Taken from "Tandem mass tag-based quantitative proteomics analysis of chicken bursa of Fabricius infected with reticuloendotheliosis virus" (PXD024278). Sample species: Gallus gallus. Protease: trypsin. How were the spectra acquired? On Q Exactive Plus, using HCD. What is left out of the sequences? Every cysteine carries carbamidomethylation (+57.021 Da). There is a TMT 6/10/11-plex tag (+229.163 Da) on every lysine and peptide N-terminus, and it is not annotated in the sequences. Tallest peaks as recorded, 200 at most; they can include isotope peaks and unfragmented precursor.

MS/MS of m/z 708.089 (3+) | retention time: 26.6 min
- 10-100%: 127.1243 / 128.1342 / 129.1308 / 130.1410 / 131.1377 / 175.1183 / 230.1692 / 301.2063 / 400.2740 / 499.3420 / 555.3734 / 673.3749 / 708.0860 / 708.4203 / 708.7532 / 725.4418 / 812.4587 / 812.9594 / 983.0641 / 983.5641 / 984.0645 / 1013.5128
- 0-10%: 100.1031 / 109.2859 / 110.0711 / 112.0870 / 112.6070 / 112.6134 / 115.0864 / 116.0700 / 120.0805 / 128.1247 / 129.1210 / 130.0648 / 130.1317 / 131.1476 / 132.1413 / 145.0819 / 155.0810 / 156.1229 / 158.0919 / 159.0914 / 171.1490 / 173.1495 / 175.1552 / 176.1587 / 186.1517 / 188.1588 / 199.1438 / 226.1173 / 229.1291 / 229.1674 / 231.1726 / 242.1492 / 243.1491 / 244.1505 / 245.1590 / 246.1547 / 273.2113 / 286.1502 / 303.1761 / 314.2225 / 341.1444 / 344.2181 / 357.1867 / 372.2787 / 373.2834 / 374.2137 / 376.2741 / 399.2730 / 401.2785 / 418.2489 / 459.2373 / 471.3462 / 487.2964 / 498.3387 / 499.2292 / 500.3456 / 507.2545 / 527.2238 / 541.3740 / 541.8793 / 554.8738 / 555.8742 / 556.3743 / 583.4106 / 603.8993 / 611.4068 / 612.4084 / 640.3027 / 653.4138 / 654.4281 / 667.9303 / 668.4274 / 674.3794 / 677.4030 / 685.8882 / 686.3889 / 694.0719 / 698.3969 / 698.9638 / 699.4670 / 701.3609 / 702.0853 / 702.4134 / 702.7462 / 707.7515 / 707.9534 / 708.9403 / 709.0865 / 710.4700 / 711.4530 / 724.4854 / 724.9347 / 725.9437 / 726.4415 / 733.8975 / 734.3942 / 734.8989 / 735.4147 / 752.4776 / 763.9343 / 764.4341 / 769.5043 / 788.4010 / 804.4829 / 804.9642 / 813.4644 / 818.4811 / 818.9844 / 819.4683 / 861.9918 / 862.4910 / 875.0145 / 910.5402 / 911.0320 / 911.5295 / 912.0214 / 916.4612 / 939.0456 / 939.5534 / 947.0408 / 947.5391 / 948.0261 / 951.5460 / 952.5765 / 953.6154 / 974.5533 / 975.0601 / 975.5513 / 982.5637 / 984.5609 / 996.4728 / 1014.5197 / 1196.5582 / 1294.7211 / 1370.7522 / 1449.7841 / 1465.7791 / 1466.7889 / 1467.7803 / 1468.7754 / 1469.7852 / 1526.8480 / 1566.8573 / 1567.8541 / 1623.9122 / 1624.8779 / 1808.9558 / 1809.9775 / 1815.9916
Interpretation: AVVPGVKPQDWIAGAR (99%)
Elemental formula: C92[13C]8H162N24[15N]2O24 | Theoretical neutral mass: 2121.2464 Da | Share of listed intensity explained: 80% | Bonds covered: 15 of 15 | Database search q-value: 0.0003 | Protein match: Endoplasmic reticulum membrane protein complex subunit 7 (EMC7, E1C0R9) | Location: 55-70 | Residues whose order the peaks leave open: none
Marked peaks:
p+++ M+1: 708.4203
p+++: 708.0860
reporter ion: 128.1342
reporter ion: 130.1410
reporter ion: 131.1377
reporter ion: 129.1308
reporter ion: 127.1243
y13++: 812.4587
cleaved tag: 230.1692
b2: 400.2740
b3: 499.3420
p+++ M+2: 708.7532
y6: 673.3749
b7++: 555.3734
y13++ M+1: 812.9594
y9: 1013.5128
b10++: 725.4418
b1: 301.2063
y1: 175.1183
b10++ M+1: 725.9437
b7++ M+1: 555.8742
y9 M+1: 1014.5197
y6 M+1: 674.3794
y14++: 861.9918
y13: 1623.9122
internal-PGVK: 611.4068
a2: 372.2787
a1: 273.2113
b11++: 818.4811
a3: 471.3462
b5: 653.4138
y13++ M+2: 813.4644
b3 M+1: 500.3456
y15++: 911.5295
b6: 752.4776
y7: 788.4010
b2 M+1: 401.2785
y10++: 685.8882
internal-PQD: 341.1444
y1-NH3: 158.0919
y14++ M+1: 862.4910
y10++ M+1: 686.3889
y4: 374.2137
b11++ M+1: 818.9844
b14++: 939.0456
y4-NH3: 357.1867
p-H2O+++ M+1: 702.4134
b12++: 875.0145
immonium R-NH3: 112.0870
p-H2O+++ M+2: 702.7462
y3-NH3: 286.1502
y3: 303.1761
b10++ M+2: 726.4415
b9++: 667.9303
y11++: 735.4147
y8: 916.4612
b9++ M+1: 668.4274
p-H2O+++: 702.0853
immonium W: 159.0914
p+++ M+3: 709.0865
cleaved tag M+1: 231.1726
y12++: 763.9343
y5: 487.2964
internal-PG: 155.0810
b13++: 910.5402
y12++ M+1: 764.4341
internal-PQDW: 527.2238
internal-IAG: 242.1492
b7++ M+2: 556.3743
reporter ion M+1: 132.1413
reporter ion: 130.1317
internal-PGVK M+1: 612.4084
y2-NH3: 229.1291
a2 M+1: 373.2834
internal-PQ: 226.1173
y12: 1526.8480
internal-VV-CO: 171.1490
internal-KPQD: 698.3969
b14++ M+1: 939.5534
y9++: 507.2545
reporter ion: 128.1247
b8++: 603.8993
internal-VV: 199.1438
y2: 246.1547
reporter ion: 131.1476
a6: 724.4854
internal-PQDWI: 640.3027